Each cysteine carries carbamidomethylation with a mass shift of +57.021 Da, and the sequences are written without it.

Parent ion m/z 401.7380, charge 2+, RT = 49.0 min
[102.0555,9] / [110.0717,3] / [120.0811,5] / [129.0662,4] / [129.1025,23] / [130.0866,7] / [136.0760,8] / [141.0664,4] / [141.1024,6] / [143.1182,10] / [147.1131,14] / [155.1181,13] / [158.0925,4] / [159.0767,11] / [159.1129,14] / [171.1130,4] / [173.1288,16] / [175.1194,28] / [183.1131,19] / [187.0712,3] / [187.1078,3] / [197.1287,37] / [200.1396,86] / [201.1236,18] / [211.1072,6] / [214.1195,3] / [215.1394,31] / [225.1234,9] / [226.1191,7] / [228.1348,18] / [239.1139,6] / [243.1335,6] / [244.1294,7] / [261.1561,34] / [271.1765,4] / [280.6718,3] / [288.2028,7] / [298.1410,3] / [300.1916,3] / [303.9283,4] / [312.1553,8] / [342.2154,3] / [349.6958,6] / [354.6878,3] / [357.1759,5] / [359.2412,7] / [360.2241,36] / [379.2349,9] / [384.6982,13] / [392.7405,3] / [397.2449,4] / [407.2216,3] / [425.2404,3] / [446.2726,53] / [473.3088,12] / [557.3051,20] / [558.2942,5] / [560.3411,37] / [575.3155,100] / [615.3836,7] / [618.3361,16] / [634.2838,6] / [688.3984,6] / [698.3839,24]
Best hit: ELSLVNK
Est. probability: 0.98
Also possible: nothing close
Molecular formula: C35H63N9O12; Protein match: LIM domain and actin-binding protein 1 (Lima1, Q9ERG0); Residues: 22-28; Protein's organism: Mus musculus; Measured neutral mass: 801.461 Da; Order not fixed by the main ion series: E1-L2
Interpreted peaks:
ion	m/z
y5	560.3411
y3	360.2241
y2	261.1561
a2	215.1394
y1-18	129.1025
y1	147.1131
y4	473.3088
a1	102.0555
b2-18	225.1234
b3-18	312.1553
y2-17	244.1294
y1-17	130.0866
b2	243.1335
b4-18	425.2404
internal SLV	300.1916
y3-18	342.2154
y5^2+	280.6718

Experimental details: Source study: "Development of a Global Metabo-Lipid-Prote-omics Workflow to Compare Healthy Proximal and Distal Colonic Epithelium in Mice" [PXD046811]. Organism of origin: Mus musculus. Sample conditions: genotype: wild type; health: healthy. Peptides were produced with trypsin as the protease. The instrument in this experiment was Q Exactive HF-X; ions were fragmented by HCD.